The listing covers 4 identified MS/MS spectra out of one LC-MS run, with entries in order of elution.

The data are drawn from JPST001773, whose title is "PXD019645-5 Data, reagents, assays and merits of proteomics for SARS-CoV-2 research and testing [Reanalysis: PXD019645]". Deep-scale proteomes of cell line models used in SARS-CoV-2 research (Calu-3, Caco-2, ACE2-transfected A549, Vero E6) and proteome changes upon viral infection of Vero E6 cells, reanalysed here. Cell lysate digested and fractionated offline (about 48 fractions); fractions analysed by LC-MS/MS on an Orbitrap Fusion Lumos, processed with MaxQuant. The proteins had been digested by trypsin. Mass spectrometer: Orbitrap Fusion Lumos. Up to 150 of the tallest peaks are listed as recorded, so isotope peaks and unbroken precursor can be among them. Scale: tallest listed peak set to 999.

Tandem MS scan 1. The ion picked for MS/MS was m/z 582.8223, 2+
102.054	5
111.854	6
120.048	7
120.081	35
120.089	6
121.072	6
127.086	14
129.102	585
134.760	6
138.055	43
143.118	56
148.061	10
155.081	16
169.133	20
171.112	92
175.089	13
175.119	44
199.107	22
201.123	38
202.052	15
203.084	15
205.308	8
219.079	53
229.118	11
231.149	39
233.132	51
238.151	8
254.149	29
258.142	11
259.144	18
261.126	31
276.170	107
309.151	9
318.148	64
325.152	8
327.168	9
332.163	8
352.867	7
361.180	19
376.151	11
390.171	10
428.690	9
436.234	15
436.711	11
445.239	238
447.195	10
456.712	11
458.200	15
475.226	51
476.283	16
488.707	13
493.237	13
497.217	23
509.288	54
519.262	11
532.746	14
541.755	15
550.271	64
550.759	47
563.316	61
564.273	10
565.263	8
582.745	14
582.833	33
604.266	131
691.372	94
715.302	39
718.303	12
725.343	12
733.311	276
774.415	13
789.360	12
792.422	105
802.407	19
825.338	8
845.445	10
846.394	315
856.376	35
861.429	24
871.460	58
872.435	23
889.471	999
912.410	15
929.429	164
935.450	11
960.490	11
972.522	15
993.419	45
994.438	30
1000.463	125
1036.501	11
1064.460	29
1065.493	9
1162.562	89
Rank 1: FKPTQSSLTR 0.99
Matched intensity: 37%
Explained peaks: {"120.081": "immonium F", "175.119": "y1", "259.144": "b2-NH3", "276.170": "b2", "327.168": "PTQ internal", "436.234": "b8-H2O++", "445.239": "b8++", "476.283": "y4", "509.288": "y9++", "563.316": "y5", "691.372": "y6", "774.415": "y7-H2O", "792.422": "y7", "871.460": "b8-H2O", "889.471": "b8", "972.522": "b9-H2O"}
Probable second peptide in the scan: VAM(ox)LEENGER [z=2] - b2 171.112, b3 318.148, y3 361.180, y4 475.226, y5 604.266, y6 733.311, y7 846.394, y9 1064.460

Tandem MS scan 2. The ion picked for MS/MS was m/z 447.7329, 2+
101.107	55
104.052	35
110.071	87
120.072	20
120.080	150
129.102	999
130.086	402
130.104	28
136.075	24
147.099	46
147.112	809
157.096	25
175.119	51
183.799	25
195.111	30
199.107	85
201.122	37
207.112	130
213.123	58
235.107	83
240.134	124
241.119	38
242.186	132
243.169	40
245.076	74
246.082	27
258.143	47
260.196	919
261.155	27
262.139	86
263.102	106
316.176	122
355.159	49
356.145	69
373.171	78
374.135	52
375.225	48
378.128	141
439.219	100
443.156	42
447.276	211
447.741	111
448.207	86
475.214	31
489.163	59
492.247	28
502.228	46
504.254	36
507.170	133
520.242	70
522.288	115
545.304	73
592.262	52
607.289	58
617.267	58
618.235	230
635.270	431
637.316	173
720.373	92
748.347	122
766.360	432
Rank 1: KEDFDLK 0.99
Matched intensity: 78%
Explained peaks: {"101.107": "a1", "120.080": "immonium F", "129.102": "y1-H2O", "130.086": "y1-NH3", "130.104": "y1-H2O isotope", "147.112": "y1", "235.107": "DF-CO internal", "240.134": "b2-H2O", "241.119": "b2-NH3", "242.186": "y2-H2O", "243.169": "y2-NH3", "245.076": "ED internal", "246.082": "ED internal isotope", "258.143": "b2", "260.196": "y2", "263.102": "DF internal", "355.159": "b3-H2O", "356.145": "b3-NH3", "373.171": "b3", "375.225": "y3", "378.128": "DFD internal", "439.219": "prec-NH3++", "492.247": "a4", "502.228": "b4-H2O", "507.170": "EDFD internal", "520.242": "b4", "522.288": "y4", "617.267": "b5-H2O", "618.235": "b5-NH3", "635.270": "b5", "637.316": "y5", "748.347": "b6", "766.360": "y6"}

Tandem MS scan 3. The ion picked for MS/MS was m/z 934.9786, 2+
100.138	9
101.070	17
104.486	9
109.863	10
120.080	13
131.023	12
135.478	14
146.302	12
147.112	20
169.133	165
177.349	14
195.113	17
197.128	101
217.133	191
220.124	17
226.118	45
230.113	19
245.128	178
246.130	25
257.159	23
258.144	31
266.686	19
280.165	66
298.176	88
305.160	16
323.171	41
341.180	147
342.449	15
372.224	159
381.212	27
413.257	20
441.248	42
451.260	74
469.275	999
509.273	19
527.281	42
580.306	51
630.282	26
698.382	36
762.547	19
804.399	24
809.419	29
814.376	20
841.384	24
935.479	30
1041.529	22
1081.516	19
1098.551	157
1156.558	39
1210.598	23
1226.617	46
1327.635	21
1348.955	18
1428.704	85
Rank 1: PFPVTTQGSQQTQPPQK 0.99
Matched intensity: 81%
Explained peaks: {"101.070": "immonium Q", "120.080": "immonium F", "147.112": "y1", "169.133": "PV-CO internal", "195.113": "PP internal", "197.128": "PV internal", "217.133": "a2", "226.118": "QP internal", "230.113": "TQ internal", "245.128": "b2", "246.130": "b2 isotope", "257.159": "y2-H2O", "258.144": "y2-NH3", "280.165": "PVT-H2O internal", "298.176": "PVT internal", "323.171": "QPP internal", "372.224": "y3", "441.248": "b4", "469.275": "y4", "527.281": "PVTTQ internal", "580.306": "y5-NH3", "698.382": "y6", "804.399": "y15-NH3++", "809.419": "y7-NH3", "1041.529": "y9", "1081.516": "y10-NH3", "1098.551": "y10", "1226.617": "y11", "1428.704": "y13"}

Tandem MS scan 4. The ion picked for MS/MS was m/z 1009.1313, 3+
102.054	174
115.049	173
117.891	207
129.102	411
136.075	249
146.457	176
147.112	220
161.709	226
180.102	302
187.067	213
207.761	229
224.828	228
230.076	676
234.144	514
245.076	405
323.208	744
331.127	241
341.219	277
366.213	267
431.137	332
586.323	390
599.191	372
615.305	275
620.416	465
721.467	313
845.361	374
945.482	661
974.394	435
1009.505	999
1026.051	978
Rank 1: GGDEEENDEPPKVVVTEVKEDDAFYSK 0.90
Matched intensity: 55%
Explained peaks: {"102.054": "immonium E", "115.049": "b2", "129.102": "y1-H2O", "136.075": "immonium Y", "147.112": "y1", "230.076": "b3", "234.144": "y2", "245.076": "DE internal", "323.208": "PPK internal", "431.137": "GDEE internal", "599.191": "b6-H2O", "615.305": "y5", "845.361": "y7", "974.394": "y8", "1026.051": "y18++"}